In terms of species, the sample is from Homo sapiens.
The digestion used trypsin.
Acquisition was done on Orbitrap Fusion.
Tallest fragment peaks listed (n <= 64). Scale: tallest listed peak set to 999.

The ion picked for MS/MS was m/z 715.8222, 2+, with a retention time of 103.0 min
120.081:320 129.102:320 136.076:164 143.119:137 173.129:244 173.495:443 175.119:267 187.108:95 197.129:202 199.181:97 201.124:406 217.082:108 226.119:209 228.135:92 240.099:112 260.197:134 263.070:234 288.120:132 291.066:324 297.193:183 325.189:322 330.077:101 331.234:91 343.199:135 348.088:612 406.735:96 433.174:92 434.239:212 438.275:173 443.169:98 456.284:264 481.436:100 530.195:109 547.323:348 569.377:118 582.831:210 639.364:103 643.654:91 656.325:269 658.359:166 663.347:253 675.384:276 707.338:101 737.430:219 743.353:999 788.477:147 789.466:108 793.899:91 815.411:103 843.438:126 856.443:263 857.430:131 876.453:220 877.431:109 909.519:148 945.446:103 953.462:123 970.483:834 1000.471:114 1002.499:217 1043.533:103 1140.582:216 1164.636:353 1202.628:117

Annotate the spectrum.
Imm-F (120.081), Imm-Y (136.076), y1 (175.119), a2 (263.070), b2 (291.066), b3-H2O (330.077), b3 (348.088), b4-H2O (443.169), y5 (656.325), y6 (743.353), y7 (856.443), y8-NH3 (953.462), y8 (970.483), y10 (1140.582)

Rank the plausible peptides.
C(+58.01)EGINISGNFYR (99%)

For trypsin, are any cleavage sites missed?
None were missed.

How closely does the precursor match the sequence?
The error is +0.2 ppm, given a calculated m/z of 715.8221.